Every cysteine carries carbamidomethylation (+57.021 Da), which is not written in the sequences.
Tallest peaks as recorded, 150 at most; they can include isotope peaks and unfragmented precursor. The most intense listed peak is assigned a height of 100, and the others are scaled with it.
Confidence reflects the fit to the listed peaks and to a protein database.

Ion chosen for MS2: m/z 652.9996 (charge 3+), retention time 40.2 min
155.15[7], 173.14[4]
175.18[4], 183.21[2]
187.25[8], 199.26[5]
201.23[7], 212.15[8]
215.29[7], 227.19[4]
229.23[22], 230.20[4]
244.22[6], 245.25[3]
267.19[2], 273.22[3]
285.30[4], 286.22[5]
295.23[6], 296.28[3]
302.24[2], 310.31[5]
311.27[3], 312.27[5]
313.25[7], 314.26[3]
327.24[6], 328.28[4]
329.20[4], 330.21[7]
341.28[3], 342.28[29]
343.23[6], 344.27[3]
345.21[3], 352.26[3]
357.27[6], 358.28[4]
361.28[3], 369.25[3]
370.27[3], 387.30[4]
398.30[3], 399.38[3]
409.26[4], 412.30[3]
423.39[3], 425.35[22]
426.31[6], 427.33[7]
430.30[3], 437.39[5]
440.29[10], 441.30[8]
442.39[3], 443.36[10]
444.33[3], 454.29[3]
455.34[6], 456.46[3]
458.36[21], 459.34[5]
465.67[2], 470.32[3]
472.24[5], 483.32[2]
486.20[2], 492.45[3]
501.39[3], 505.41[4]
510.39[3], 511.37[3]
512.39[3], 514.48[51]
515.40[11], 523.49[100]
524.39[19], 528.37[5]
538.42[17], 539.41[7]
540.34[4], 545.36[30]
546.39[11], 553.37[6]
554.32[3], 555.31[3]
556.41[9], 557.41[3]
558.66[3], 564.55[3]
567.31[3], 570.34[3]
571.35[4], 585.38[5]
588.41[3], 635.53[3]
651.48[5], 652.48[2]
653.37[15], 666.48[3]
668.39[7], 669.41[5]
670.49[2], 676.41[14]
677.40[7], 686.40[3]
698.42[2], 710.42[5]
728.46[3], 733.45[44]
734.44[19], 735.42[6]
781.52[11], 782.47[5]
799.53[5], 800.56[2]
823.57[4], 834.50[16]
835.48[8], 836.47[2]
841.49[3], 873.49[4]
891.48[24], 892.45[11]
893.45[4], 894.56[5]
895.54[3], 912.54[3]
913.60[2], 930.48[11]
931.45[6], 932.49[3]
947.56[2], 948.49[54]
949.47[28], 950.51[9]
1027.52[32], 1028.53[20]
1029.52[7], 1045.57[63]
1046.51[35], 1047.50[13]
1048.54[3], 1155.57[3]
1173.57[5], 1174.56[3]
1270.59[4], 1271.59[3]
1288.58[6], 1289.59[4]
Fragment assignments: 175.18 (y1 +R), 361.28 (y2 +W), 458.36 (y3 +P), 545.36 (y4 +S), 676.41 (y5 +M), 733.45 (y6 +G), 834.50 (y7 +T), 891.48 (y8 +G), 948.49 (y9 +G), 1045.57 (y10 +P), 523.49 (y10(2+)), 1173.57 (y12 +GA), 1288.58 (y13 +D), 229.23 (b2 +ID), 342.28 (b3 +L), 455.34 (b4 +L), 556.41 (b5 +T), 841.49 (b8 +IDG), 912.54 (b9 +A), 440.29 (y3-H2O), 873.49 (y8-H2O), 930.48 (y9-H2O), 514.48 (y10-H2O(2+)), 212.15 (b2-NH3), 538.42 (b5-H2O), 823.57 (b8-H2O), 201.23 (a2), 459.34 (y3 13C), 539.41 (b5-H2O 13C), 546.39 (y4 13C), 557.41 (b5 13C), 677.40 (y5 13C), 734.44 (y6 13C), 835.48 (y7 13C), 892.45 (y8 13C), 913.60 (b9 13C), 949.47 (y9 13C), 1046.51 (y10 13C), 1174.56 (y12 13C), 1289.59 (y13 13C)
Putative peptide: IDLLTIDGAPGGTGMSPWR
Conf.: 0.99
PTMs: none
Precursor mass error: -0.3 ppm
Intensity explained: 56%
Bonds covered: 17 of 18

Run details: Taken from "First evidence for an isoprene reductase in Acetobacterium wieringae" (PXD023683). Experimental condition: organism: enrichment culture (Acetobacterium wieringae and Comamonas sp.); material: cells; medium: H2/bicarbonate minimal medium; treatment: isoprene; time: 10 days. Digested with trypsin. Spectra were acquired by HCD fragmentation; the instrument was Orbitrap Fusion Lumos. Fragment tolerance: 0.5 m/z.